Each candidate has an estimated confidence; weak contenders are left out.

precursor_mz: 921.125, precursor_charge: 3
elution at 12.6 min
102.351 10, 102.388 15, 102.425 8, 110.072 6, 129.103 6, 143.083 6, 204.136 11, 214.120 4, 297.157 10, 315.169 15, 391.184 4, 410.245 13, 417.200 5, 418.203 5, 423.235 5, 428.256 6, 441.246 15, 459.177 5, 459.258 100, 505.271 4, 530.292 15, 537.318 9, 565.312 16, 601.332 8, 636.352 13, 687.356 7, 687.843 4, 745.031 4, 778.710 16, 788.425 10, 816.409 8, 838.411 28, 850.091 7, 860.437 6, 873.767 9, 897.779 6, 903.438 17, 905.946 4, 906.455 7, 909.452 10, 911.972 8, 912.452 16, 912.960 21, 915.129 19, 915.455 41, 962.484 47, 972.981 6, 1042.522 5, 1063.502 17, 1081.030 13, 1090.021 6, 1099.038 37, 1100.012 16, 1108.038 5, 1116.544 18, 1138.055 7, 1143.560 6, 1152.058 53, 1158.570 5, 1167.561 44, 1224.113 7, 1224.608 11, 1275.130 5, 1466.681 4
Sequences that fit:
#1 AAATLHASDIRHESTTGPQSEAAPGTGK - 0.99
Modified residues: none
Calculated mass: 2760.3427 Da
Intensity explained: 76%
Backbone bonds with an ion: 15 of 27
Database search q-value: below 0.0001
Order not shown by the fragments: S8-D9, R11-E13, S14-G17, P18-Q19, S20-E21, P24-T26, G27-K28
Marked peaks:
102.351 10 (?), 102.388 15 (?), 102.425 8 (?), 110.072 6 (Imm-H), 129.103 6 (y1-H2O), 143.083 6 (b2), 204.136 11 (y2), 214.120 4 (b3), 297.157 10 (b4-H2O), 315.169 15 (b4), 391.184 4 (?), 410.245 13 (b5-H2O), 417.200 5 (?), 418.203 5 (?), 423.235 5 (int. ATLH), 428.256 6 (b5), 441.246 15 (y5-H2O), 459.177 5 (?), 459.258 100 (y5), 505.271 4 (?), 530.292 15 (y6), 537.318 9 (a6), 565.312 16 (b6), 601.332 8 (y7), 636.352 13 (b7), 687.356 7 (b13^2+), 687.843 4 (?), 745.031 4 (?), 778.710 16 (?), 788.425 10 (?), 816.409 8 (?), 838.411 28 (b9), 850.091 7 (y25^3+), 860.437 6 (b17^2+), 873.767 9 (y26^3+), 897.779 6 (?), 903.438 17 (?), 905.946 4 (y18^2+), 906.455 7 (y18^2+ iso1), 909.452 10 (?), 911.972 8 (?), 912.452 16 (?), 912.960 21 (?), 915.129 19 (precursor-H2O^3+), 915.455 41 (precursor-NH3^3+), 962.484 47 (y19^2+), 972.981 6 (b19^2+), 1042.522 5 (y11), 1063.502 17 (y21^2+), 1081.030 13 (b21^2+), 1090.021 6 (y22-H2O^2+), 1099.038 37 (y22^2+), 1100.012 16 (?), 1108.038 5 (b22-NH3^2+), 1116.544 18 (b22^2+), 1138.055 7 (?), 1143.560 6 (b23-NH3^2+), 1152.058 53 (b23^2+), 1158.570 5 (y23-H2O^2+), 1167.561 44 (y23^2+), 1224.113 7 (y24^2+), 1224.608 11 (y24^2+ iso1), 1275.130 5 (?), 1466.681 4 (?)

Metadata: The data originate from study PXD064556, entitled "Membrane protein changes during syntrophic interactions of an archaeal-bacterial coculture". Organisms in this study: Nitratidesulfovibrio vulgaris str. Hildenborough and Methanococcus maripaludis S2. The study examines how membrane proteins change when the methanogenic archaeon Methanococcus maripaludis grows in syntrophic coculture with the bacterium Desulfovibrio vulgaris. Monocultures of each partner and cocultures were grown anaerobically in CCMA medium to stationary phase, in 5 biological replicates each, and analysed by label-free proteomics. Conditions of this sample: material: whole cells; medium: CCMA medium, anaerobic, 37 °C; time: stationary phase. Protease: trypsin. Precursors were fragmented using HCD; instrument: Orbitrap Exploris 480.